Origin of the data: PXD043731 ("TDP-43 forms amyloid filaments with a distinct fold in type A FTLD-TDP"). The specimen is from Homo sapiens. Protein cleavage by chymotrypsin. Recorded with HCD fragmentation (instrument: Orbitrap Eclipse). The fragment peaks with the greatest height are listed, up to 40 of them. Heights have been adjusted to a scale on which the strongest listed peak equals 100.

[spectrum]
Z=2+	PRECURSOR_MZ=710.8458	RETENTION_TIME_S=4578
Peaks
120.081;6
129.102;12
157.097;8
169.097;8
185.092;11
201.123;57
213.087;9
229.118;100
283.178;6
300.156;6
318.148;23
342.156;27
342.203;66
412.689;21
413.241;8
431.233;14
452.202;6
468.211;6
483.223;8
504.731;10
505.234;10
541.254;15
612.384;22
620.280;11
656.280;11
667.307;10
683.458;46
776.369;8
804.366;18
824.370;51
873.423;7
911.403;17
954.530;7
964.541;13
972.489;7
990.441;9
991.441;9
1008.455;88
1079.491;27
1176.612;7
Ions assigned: 342.156 [y2]; 541.254 [y4]; 656.280 [y5]; 824.370 [y7]; 412.689 [y7^2]; 911.403 [y8]; 1008.455 [y9]; 504.731 [y9^2]; 1079.491 [y10]; 229.118 [b2]; 342.203 [b3]; 413.241 [b4]; 452.202 [y3-18]; 990.441 [y9-18]; 201.123 [a2]; 157.097 [PS-28 internal]; 169.097 [AP internal]; 185.092 [PS internal]; 468.211 [PSPAD internal]; 483.223 [PADAQ internal]; 620.280 [PADAQH internal]; 505.234 [y9^2 iso1]; 991.441 [y9-18 iso1]
Matches: {"DLIAPSPADAQHW": "confident, 99%"}
Modifications: none; Molecular formula: C64H93N17O20; Calculated mass: 1419.6783 Da; Share of listed intensity explained: 73%; Bonds covered: 8 of 12; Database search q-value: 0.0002; Neutral mass: 1419.677 Da